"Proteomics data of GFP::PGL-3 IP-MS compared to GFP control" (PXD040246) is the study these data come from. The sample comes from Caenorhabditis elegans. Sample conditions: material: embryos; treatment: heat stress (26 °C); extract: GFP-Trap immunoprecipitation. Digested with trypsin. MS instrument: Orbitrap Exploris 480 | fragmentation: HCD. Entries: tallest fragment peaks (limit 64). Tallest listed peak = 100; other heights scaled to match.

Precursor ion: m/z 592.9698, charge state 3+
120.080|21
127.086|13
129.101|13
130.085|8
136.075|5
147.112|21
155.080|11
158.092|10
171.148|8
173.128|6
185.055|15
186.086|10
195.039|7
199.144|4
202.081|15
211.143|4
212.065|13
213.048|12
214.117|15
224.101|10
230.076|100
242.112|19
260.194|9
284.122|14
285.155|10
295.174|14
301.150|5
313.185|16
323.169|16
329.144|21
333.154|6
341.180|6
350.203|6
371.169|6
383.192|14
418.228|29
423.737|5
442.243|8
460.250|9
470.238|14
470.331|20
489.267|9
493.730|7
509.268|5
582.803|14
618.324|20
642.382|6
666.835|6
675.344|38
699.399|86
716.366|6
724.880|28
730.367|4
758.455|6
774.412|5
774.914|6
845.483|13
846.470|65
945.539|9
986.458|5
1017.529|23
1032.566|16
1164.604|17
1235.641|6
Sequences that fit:
1) DNVVNAFD(cam)SC(cam)KPLLK 90%
Bonds covered: 11 of 14; From protein: Guanyl-specific ribonuclease pgl-1 (pgl-1, Q9TZQ3); Residues: 191-205; Organism: Caenorhabditis elegans; Residues the ladder does not order: D1-N2, C10-K11, P12-L13
Interpreted peaks: F immonium = 120.080, y1-H2O = 129.101, y1-NH3 = 130.085, y1 = 147.112, internal NA-CO = 158.092, internal VV-CO = 171.148, internal NA = 186.086, internal VV = 199.144, a2 = 202.081, internal PL = 211.143, b2-H2O = 212.065, b2-NH3 = 213.048, internal NV = 214.117, b2 = 230.076, y2 = 260.194, internal VNA = 285.155, a3 = 301.150, internal NVV = 313.185, b3 = 329.144, internal NAF = 333.154, y4 = 470.331, y8 2+ = 509.268, y9 2+ = 582.803, y10 2+ = 618.324, y11-NH3 2+ = 666.835, y11 2+ = 675.344, y12-NH3 2+ = 716.366, y12 2+ = 724.880, y6 = 758.455, y13 2+ = 774.412, y13 2+ 13C = 774.914, y7 = 845.483, y8 = 1017.529, y9 = 1164.604, y10 = 1235.641